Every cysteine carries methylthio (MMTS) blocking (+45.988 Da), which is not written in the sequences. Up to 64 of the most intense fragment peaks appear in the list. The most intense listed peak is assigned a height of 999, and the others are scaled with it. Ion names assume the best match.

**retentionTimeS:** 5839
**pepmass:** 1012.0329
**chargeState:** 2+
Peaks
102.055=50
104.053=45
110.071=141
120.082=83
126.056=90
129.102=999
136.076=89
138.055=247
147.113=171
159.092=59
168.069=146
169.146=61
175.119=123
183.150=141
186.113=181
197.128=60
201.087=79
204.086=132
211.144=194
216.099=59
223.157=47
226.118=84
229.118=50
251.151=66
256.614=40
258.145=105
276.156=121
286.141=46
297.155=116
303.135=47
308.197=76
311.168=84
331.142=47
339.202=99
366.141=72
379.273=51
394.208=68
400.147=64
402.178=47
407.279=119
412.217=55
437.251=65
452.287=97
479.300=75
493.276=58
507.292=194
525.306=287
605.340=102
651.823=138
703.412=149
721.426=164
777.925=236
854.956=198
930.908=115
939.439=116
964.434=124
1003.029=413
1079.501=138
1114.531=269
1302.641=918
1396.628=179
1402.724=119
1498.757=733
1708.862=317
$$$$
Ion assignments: 147.113 = y1; 276.156 = y2; 964.434 = y8; 1302.641 = y11; 651.823 = y11^2; 1498.757 = y13; 854.956 = y15^2; 412.217 = b4; 525.306 = b5; 721.426 = b7; 129.102 = y1-H2O; 258.145 = y2-H2O; 297.155 = b3-H2O; 394.208 = b4-H2O; 507.292 = b5-H2O; 605.340 = b6-NH3; 703.412 = b7-H2O; 102.055 = a1; 1003.029 = p-H2O^2; 183.150 = int. PL-CO; 197.128 = int. PV; 211.144 = int. PL; 226.118 = int. PQ; 308.197 = int. PLP; 339.202 = int. PQL; 452.287 = int. PQLL
Interpretation: EGKPLPVPQLLTESEEEK
Confidence: 90%
Lower-ranked matches: n/a
Modifications: none
Theoretical neutral mass: 2022.0521 Da
Precursor error: -0.4 ppm
Share of listed intensity explained: 59%
Bond coverage: 7 of 17
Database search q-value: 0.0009
Protein: palmitoyl-CoA hydrolase (ACOT7, A0A8V0ZAB8)
Organism: Gallus gallus
Stretches of unproven order: E1-K3, P6-V7, P8-L10, L11-E16

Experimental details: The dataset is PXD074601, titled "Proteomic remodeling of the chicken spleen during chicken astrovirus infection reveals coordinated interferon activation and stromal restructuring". Sample organism: Gallus gallus. Conditions of this sample: strain: specific-pathogen-free White Leghorn; material: spleen; time: 4 days post-infection. Protein cleavage by trypsin. MS instrument: Q Exactive.